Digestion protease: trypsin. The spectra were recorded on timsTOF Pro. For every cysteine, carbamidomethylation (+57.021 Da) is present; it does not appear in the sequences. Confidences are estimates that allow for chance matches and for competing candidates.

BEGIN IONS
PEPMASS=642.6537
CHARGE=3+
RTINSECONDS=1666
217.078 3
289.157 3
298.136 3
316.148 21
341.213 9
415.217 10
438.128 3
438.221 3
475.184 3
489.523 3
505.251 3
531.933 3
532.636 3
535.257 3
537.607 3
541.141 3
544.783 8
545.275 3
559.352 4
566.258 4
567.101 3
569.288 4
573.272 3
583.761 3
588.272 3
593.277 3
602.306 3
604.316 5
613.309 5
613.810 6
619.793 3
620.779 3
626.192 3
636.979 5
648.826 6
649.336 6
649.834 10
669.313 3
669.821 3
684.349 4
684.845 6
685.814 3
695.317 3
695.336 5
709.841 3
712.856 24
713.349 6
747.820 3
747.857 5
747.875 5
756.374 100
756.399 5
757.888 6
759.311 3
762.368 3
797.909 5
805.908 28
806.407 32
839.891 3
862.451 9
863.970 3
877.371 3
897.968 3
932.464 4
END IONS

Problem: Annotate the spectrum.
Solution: {"y5": 559.352, "y8": 932.464, "y9^2": 544.783, "y10^2": 613.309, "y11^2": 648.826, "y12^2": 684.349, "y13^2": 712.856, "y14^2": 756.374, "y15^2": 805.908, "y15^3": 537.607, "y16^2": 862.451, "y17^3": 604.316, "b3": 316.148, "b4": 415.217, "b12^2": 619.793, "y14-17^2": 747.857, "b3-18": 298.136, "prec-17^3": 636.979, "y10^2 13C": 613.810, "y12^2 13C": 684.845, "y15^2 13C": 806.407}

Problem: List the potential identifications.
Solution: DSLVSGAAHRDEELSALR
Estimated probability: 99%